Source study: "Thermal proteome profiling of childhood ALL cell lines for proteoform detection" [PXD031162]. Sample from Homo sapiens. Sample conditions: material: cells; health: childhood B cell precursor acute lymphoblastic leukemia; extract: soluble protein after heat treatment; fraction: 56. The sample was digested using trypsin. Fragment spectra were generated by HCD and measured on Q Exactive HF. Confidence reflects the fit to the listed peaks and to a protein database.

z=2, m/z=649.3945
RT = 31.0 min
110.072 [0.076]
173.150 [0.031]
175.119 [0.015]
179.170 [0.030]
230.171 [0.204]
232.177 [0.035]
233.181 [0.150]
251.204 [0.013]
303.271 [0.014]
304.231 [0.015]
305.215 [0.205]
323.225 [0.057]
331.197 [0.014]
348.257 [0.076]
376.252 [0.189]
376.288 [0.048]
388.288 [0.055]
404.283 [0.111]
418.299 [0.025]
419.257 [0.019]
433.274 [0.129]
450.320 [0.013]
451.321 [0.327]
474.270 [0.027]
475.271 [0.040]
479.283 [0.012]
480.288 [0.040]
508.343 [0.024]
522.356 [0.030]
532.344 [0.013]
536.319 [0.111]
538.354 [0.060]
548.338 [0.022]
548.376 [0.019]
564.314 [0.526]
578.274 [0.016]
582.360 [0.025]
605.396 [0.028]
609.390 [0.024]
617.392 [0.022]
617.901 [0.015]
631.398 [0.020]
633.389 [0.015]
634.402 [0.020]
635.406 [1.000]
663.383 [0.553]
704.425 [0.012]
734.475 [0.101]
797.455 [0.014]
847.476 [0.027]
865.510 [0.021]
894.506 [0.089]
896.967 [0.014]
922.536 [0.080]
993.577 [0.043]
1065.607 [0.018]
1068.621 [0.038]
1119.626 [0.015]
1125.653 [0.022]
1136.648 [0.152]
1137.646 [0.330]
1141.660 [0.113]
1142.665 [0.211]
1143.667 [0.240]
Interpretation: [TMTpro]-AGMVPSK[TMTpro] [confident]
Chemical formula: C45[13C]14H102N10[15N]4O15S; Calculated mass: 1296.7721 Da; Intensity explained: 57%; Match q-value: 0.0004; Protein match: Mitochondrial antiviral-signaling protein (MAVS, Q7Z434); Precursor neutral mass: 1296.774 Da; Order not shown by the fragments: none
Labelled peaks: y3 = 635.406; b4 = 663.383; b3 = 564.314; y1 = 451.321; cleaved tag = 305.215; b1 = 376.252; b2 = 433.274; a3 = 536.319; y4 = 734.475; y6 = 922.536; a1 = 348.257; y2 = 538.354; b6 = 847.476; y3-H2O = 617.392; y5 = 865.510